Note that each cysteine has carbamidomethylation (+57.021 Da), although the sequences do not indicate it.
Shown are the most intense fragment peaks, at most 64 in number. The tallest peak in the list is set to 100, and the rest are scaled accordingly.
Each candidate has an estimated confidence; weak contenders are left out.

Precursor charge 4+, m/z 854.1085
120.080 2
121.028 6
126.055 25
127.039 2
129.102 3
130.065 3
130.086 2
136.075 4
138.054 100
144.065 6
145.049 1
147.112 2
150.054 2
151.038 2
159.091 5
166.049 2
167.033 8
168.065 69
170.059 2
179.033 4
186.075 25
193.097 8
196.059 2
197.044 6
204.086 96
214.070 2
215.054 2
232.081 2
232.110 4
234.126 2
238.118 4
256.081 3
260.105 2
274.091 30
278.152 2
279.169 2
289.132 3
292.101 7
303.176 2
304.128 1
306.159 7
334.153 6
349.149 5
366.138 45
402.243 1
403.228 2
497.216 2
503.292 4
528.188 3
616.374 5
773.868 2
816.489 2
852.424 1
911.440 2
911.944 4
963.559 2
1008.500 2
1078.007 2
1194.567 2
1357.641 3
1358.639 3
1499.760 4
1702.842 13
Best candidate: CVYNFSILTVQR, glycosylated (about 1914 Da of glycan, composition uncertain) [probable, 90%]
Fragment matches:
oxonium HexNAc fragment: 138.054
oxonium HexNAc: 204.086
oxonium HexNAc-2H2O: 168.065
oxonium HexHexNAc: 366.138
oxonium NeuAc-H2O: 274.091
oxonium HexNAc-H2O: 186.075
Y1: 1702.842
oxonium NeuAc: 292.101
oxonium HexNAc fragment: 144.065
internal NFS: 349.149
y5: 616.374
imm. Y: 136.075
y4: 503.292
a2: 232.110
Y0: 1499.760
oxonium Hex2HexNAc: 528.188
y7: 816.489
b2: 260.105
imm. F: 120.080
y2: 303.176
y8: 963.559
y3: 402.243

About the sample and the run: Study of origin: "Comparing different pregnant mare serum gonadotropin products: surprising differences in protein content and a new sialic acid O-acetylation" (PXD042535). Organism: Equus caballus. The study compares the protein composition and the site-specific N-glycosylation of four commercial pregnant mare serum gonadotropin (equine chorionic gonadotropin) products by proteomics. Each product is one run, analysed for protein identification and glycopeptides. The proteins underwent trypsin digestion. Data were collected on Q Exactive.